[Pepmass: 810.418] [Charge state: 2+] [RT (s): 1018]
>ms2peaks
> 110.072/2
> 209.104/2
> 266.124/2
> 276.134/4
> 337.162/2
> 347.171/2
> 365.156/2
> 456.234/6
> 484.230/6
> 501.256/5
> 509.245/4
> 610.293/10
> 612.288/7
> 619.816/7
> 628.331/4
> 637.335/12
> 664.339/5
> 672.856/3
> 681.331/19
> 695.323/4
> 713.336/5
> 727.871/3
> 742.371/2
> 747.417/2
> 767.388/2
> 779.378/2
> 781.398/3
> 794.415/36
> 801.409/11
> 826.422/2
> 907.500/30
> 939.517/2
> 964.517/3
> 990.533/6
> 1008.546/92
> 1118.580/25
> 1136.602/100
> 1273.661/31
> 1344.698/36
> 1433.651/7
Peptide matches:
#1 FQAHQTILATGGYGR, 99%
Mods: none
Formula: C72H110N22O21
Calculated monoisotopic mass: 1618.8216 Da
Explained intensity: 88%
Backbone bonds with an ion: 9 of 14
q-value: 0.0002
Neutral mass: 1618.821 Da
Residues the ladder does not order: F1-Q2, G11-R15
Ions assigned:
110.072 → imm. H
209.104 → internal-AH
266.124 → internal-HQ
276.134 → b2
337.162 → internal-QAH
347.171 → b3
456.234 → a4
484.230 → b4
509.245 → y5
610.293 → y6
612.288 → b5
628.331 → y12-H2O++
637.335 → y12++
664.339 → y13-NH3++
672.856 → y13++
681.331 → y7
695.323 → b6-H2O
713.336 → b6
727.871 → y14-H2O++
794.415 → y8
801.409 → precursor-H2O++
826.422 → b7
907.500 → y9
990.533 → y10-H2O
1008.546 → y10
1136.602 → y11
1273.661 → y12
1344.698 → y13

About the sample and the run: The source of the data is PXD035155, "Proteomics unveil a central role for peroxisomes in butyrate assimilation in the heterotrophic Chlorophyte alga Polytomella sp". Material from Polytomella sp. SAG 198.80 was analysed. Conditions of this sample: strain: SAG 198.80; material: cells; medium: HAP medium with acetate (1 gC/L); time: exponential growth phase. Cleavage enzyme: trypsin. Analysis was carried out on Q Exactive HF.